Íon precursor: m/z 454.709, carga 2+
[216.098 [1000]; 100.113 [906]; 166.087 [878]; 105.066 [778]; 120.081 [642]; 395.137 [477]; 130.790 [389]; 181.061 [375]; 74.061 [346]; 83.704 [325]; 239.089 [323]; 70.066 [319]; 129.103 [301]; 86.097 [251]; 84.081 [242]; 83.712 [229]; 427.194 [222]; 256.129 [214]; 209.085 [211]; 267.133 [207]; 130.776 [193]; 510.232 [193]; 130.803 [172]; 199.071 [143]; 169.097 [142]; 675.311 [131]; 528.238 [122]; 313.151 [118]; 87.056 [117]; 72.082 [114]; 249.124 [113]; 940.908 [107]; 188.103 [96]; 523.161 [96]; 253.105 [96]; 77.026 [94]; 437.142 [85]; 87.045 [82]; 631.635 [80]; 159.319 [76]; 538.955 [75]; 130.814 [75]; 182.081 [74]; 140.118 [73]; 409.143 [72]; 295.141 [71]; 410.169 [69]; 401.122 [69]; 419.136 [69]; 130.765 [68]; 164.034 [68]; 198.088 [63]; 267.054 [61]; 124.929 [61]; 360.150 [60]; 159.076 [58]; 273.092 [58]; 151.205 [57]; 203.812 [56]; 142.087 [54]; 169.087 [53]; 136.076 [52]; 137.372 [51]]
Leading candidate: SQPASGNTF (near certain)
Monoisotopic mass: 907.4036 Da
Matched intensity: 41%
Bond coverage: 5 of 8
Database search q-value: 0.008
Taxon: Homo sapiens
Residues whose order the peaks leave open: S1-Q2, A4-G6
Fragment annotation: 166.087 [y1]; 267.133 [y2]; 216.098 [b2]; 313.151 [b3]; 528.238 [b6]; 249.124 [y2-H2O]; 675.311 [y7-H2O]; 198.088 [b2-H2O]; 199.071 [b2-NH3]; 295.141 [b3-H2O]; 510.232 [b6-H2O]; 188.103 [a2]; 256.129 [PAS internal]; 360.150 [SGNT internal]; 427.194 [PASGN internal]; 70.066 [P immonium]; 74.061 [T immonium]; 87.056 [N immonium]; 120.081 [F immonium]

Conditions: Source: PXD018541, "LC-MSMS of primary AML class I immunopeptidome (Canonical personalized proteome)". The sample was sourced from Homo sapiens. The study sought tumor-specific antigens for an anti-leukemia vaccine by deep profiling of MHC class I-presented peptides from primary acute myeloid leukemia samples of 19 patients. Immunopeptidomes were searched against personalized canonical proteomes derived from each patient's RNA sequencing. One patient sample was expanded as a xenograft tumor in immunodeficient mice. Sample details: material: leukemic blasts; clinical group: acute myeloid leukemia; extract: MHC class I peptides. The analysis was done without digesting the sample with a protease. Instrument = Q Exactive HF.